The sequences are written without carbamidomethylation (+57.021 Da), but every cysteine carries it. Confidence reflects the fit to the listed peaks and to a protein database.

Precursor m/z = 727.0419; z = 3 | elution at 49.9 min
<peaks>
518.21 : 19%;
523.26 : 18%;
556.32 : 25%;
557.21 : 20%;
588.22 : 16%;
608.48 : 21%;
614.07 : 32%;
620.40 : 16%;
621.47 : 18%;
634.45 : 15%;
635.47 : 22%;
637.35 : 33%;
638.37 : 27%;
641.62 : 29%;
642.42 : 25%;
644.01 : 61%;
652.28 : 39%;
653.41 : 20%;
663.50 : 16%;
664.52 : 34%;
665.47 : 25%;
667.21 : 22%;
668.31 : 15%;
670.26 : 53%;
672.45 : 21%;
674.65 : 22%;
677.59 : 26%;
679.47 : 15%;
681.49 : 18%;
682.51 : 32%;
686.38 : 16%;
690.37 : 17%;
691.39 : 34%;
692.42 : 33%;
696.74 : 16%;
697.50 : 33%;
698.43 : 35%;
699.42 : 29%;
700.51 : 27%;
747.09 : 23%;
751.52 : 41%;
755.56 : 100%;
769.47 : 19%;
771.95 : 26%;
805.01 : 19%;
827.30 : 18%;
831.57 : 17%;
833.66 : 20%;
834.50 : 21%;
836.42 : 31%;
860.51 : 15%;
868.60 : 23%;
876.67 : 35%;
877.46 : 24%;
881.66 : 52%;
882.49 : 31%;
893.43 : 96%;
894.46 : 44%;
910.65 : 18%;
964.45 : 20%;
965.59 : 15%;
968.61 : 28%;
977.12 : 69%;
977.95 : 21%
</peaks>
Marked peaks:
y16++: 755.56
y9: 893.43
y21++: 977.12
b14++: 644.01
b7: 670.26
y9 iso1: 894.46
y6: 637.35
y8: 836.42
y14++: 677.59
b17++: 771.95
b13++: 608.48
b15++: 672.45
y10: 964.45
y17++: 805.01
b8: 769.47
y5: 523.26
b19++: 910.65
y10 iso1: 965.59
Candidate: IISIGSVVGAM[Oxidation]GNAGQANYAAAK (secure, 99%)
Modifications: oxidation on M11
Formula: C93H155N27O31S
Theoretical neutral mass: 2178.1103 Da
Error: -2.9 ppm
Intensity explained: 38%
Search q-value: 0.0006
Organism: Pseudomonas putida
Order taken from the database: S3-S6, A10-N13, Q16-A17, A20-K23

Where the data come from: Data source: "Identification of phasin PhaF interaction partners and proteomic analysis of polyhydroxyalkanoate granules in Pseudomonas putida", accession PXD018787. In terms of species, the sample is from Pseudomonas putida KT2440. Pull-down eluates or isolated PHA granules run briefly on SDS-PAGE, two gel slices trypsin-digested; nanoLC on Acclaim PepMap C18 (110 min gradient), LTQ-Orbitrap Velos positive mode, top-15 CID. Sample details: strain: KT2440; material: PHA granules; medium: M63 nitrogen-limited minimal medium with 15 mM sodium octanoate; time: 24 hours; extract: sucrose gradient granule isolation. The protease used was trypsin. Measured on LTQ Orbitrap Velos (CID). MS2 resolution: low (0.5 m/z tolerance).